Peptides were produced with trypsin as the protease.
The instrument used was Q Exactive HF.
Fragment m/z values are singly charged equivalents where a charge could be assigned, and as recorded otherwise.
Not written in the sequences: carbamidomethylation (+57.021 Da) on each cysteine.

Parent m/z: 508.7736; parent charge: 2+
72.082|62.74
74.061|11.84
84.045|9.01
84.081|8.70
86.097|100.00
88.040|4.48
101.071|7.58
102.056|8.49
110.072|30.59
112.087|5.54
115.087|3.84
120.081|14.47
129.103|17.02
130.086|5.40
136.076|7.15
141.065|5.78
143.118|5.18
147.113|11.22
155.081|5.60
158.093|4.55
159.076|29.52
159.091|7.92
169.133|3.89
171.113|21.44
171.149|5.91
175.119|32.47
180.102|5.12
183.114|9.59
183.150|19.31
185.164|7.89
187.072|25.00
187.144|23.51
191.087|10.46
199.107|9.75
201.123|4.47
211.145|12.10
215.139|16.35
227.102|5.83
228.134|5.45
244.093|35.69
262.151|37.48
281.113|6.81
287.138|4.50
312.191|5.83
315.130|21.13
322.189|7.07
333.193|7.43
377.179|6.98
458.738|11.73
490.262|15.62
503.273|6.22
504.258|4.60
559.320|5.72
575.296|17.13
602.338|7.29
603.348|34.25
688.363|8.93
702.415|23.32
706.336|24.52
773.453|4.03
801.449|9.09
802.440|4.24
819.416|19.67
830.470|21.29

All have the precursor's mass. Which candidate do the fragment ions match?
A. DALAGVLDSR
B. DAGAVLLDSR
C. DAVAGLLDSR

Answer: B (DAGAVLLDSR).

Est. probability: 0.99
Ions assigned: [(175.119, "y1"), (262.151, "y2"), (377.179, "y3"), (490.262, "y4"), (603.348, "y5"), (702.415, "y6"), (773.453, "y7"), (830.470, "y8"), (187.072, "b2"), (244.093, "b3"), (315.130, "b4"), (158.093, "y1-NH3"), (88.040, "a1"), (159.076, "a2"), (287.138, "a4"), (143.118, "internal AV-CO"), (171.113, "internal AV"), (228.134, "internal GAV"), (72.082, "imm V"), (86.097, "imm L/I"), (112.087, "imm R-NH3")]